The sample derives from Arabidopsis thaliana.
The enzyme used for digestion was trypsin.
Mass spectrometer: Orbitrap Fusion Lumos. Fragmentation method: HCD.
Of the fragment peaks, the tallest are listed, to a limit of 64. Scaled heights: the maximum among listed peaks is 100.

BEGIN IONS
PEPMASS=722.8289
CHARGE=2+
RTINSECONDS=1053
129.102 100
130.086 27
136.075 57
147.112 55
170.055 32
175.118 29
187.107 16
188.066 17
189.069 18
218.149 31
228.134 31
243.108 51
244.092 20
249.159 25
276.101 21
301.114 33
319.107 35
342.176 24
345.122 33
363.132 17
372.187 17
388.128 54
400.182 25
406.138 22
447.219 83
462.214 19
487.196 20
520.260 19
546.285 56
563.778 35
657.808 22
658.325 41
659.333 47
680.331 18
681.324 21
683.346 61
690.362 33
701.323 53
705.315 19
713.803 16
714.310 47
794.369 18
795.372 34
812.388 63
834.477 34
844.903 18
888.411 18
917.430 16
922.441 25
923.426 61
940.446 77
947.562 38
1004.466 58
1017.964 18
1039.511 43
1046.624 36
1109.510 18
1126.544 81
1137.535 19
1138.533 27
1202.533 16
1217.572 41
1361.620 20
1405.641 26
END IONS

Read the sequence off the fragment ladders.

The precursor m/z of 722.8289 at charge 2+ translates to a neutral mass of 1443.643 Da.

We read the y series from the C-terminus, starting from water plus a proton (19.018):
y1 147.112: +128.094 = K
y? 447.219: +300.107 = a gap that may be H + Y, or N + W (this step gives no order)
y? 546.285: +99.066 = V
y? 683.346: +137.061 = H
y? 812.388: +129.042 = E
y? 940.446: +128.058 = Q
y? 1039.511: +99.065 = V
y? 1126.544: +87.033 = S
What is left from the last y ion to MH+: 318.11 = an unassigned stretch

The b-ion series, read from the N-terminus, with a start of 1.007 (one proton):
b? 188.066: +187.059 = an unassigned stretch
b? 319.107: +131.041 = M
b? 406.138: +87.031 = S

Combined: [gap 187.059]MSVQEHV[gap 300.107]K. These steps give only the mass of each gap.

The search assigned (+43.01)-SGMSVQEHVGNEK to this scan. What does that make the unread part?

187.059 = (+43.01)-SG (calculated 187.059)
300.107 = GNE (calculated 300.107)
Total: 1443.641 Da calculated, 1443.643 Da from the precursor.

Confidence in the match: strong
Annotated peaks: y1 = 147.112, y4 = 447.219, y5 = 546.285, y6 = 683.346, y6++ = 342.176, y7 = 812.388, y8 = 940.446, y9 = 1039.511, y9++ = 520.260, y10 = 1126.544, y10++ = 563.778, y12++ = 657.808, b2 = 188.066, b3 = 319.107, b4 = 406.138, y1-H2O = 129.102, y1-NH3 = 130.086, y3-H2O = 372.187, y8-H2O = 922.441, y8-NH3 = 923.426, y8-NH3++ = 462.214, y10-NH3 = 1109.510, b2-H2O = 170.055, b4-H2O = 388.128, b5-H2O = 487.196, precursor-NH3++ = 714.310, int. SV = 187.107, int. GM = 189.069, int. VQ = 228.134, int. NE = 244.092, int. GMS = 276.101, int. GNE = 301.114, int. VGNE = 400.182